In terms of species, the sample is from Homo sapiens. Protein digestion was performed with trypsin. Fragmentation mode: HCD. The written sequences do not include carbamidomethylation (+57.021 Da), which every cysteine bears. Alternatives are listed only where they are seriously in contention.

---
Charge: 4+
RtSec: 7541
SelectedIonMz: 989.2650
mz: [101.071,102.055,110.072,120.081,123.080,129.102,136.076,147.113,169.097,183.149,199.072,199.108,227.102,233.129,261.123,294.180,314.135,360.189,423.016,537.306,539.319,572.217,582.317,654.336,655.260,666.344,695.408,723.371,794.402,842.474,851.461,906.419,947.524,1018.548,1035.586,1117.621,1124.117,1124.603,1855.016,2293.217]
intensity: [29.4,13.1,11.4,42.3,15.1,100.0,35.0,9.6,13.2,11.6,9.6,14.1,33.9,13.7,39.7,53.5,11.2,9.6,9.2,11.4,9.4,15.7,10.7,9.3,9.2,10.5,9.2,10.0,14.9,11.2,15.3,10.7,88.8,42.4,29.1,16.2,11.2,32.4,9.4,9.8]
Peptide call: LKPYVSYLAPESEETPLTAAQLFSEAVAPAIEKDFK selected as M+1 (0.45) or LKPYVSYLAPESEETPLTAAQ(+0.98)LFSEAVAPAIEKDFK (0.45)
Protein match: Large ribosomal subunit protein mL41 (MRPL41, Q8IXM3); Taxon: Homo sapiens; Precursor neutral mass: 3953.031 Da (M+1 peak)
Fragment assignments (first sequence):
  101.07 Imm-Q
  102.06 Imm-E
  120.08 Imm-F
  129.10 y1-H2O
  136.08 Imm-Y
  147.11 y1
  169.10 int(AP)
  199.11 int(TP)
  227.10 int(PE)
  233.13 int(PY-CO)
  261.12 int(PY)
  294.18 y2
  314.14 int(PES)
  360.19 int(PYV)
  537.31 y4
  539.32 int(PAIEK)
  572.22 int(PESEE)
  666.34 y5
  723.37 int(PYVSYL)
  851.46 b7
  947.52 y8
  1018.55 y9
  1035.59 b9
  1117.62 y10